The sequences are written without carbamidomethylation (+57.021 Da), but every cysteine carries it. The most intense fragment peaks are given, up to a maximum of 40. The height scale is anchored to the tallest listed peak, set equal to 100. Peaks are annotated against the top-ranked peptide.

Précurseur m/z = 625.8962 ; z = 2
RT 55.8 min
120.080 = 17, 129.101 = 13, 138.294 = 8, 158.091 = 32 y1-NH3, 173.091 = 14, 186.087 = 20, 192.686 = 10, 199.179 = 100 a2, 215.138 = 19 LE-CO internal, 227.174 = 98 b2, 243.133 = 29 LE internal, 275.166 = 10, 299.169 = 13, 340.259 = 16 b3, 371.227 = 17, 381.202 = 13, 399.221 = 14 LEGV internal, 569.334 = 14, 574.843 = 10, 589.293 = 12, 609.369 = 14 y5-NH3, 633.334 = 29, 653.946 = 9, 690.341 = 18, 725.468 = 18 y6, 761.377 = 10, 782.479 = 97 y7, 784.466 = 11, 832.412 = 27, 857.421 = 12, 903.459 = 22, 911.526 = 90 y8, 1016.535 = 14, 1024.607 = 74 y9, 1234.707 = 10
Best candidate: LLLEGVPLQLR (high)
Chemical formula: C58H103N15O15 | Theoretical neutral mass: 1249.7758 Da | Mass error: +1.6 ppm | Backbone bonds with an ion: 4 of 10 | From protein: Rab-GAP TBC domain-containing protein (tbc-9, G5EBE2) | Location: 485-495 | Organism: Caenorhabditis elegans | Neutral mass: 1249.778 Da | Stretches of unproven order: V6-R11

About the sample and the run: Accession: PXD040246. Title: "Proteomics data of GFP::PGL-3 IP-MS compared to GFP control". Sample organism: Caenorhabditis elegans. The sample: material: embryos; treatment: heat stress (26 °C); extract: GFP-Trap immunoprecipitation. Proteolysis was carried out with trypsin. How were the spectra acquired? On Orbitrap Exploris 480, using HCD.